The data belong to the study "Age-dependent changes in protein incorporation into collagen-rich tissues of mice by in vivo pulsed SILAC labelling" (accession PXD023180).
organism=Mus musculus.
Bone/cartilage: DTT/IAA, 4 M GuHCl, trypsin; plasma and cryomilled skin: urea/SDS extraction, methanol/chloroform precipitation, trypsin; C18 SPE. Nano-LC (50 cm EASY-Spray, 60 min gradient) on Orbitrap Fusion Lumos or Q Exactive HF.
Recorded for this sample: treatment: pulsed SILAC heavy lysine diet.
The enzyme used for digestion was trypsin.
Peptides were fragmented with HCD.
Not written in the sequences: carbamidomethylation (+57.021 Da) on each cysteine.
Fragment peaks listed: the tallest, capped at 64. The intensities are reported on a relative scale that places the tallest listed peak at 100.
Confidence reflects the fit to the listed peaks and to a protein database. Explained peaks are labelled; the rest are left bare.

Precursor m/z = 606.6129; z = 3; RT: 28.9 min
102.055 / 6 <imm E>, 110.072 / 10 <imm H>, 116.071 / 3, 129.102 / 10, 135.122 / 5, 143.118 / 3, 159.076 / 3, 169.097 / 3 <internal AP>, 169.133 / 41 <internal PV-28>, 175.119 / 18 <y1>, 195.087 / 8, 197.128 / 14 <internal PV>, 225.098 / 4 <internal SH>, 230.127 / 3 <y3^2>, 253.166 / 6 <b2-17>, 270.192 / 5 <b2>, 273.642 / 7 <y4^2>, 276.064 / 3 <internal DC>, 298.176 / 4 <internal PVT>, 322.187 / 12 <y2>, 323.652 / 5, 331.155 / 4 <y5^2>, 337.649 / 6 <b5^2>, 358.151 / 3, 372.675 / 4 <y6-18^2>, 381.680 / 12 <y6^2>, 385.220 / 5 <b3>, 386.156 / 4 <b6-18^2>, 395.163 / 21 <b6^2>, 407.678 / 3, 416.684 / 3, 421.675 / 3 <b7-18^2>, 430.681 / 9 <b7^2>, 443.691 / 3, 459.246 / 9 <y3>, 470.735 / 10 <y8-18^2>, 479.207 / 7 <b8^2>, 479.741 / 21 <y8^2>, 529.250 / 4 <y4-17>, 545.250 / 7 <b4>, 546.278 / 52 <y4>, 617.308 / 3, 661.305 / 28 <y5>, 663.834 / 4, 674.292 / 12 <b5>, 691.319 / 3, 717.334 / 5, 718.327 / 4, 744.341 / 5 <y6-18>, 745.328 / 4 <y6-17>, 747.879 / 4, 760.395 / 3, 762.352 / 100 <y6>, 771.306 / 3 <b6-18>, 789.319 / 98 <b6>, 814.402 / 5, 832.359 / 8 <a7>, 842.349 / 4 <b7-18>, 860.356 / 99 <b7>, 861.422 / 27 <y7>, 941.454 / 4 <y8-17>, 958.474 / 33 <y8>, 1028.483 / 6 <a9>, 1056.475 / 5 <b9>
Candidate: LRDCEDAPVTDSHFR
Estimated probability: 0.99
Other contenders: none in contention
Mods: only the fixed ones
Chemical formula: C75H116N24O27S
Calculated mass: 1816.8162 Da
Share of listed intensity explained: 90%
Bonds covered: 13 of 14
From protein: Cartilage intermediate layer protein 2 (Cilp2, D3Z7H8)
Species: Mus musculus